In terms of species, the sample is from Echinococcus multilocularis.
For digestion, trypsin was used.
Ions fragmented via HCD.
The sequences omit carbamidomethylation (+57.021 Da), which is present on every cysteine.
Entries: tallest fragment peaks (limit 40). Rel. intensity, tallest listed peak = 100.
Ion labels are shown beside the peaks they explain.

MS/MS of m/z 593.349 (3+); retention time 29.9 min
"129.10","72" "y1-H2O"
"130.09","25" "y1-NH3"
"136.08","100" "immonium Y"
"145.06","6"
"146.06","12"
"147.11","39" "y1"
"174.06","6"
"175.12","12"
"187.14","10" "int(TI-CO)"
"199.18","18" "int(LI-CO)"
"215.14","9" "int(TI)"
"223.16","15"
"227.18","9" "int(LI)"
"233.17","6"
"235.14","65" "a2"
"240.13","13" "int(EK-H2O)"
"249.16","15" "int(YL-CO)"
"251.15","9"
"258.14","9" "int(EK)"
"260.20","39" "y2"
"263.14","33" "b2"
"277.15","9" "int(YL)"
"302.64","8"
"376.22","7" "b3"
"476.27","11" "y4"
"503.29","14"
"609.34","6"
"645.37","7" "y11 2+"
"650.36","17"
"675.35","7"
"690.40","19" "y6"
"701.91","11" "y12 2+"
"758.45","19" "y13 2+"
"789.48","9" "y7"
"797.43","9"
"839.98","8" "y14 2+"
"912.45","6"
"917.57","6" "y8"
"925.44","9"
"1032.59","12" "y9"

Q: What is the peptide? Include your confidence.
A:
- VYLIEKDKVTITDLK (99%)

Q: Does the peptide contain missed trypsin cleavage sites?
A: 2, C-terminal to K6 and K8.

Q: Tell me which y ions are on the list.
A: y1, y2, y4, y6, y7, y8, y9, y11, y12, y13 and y14.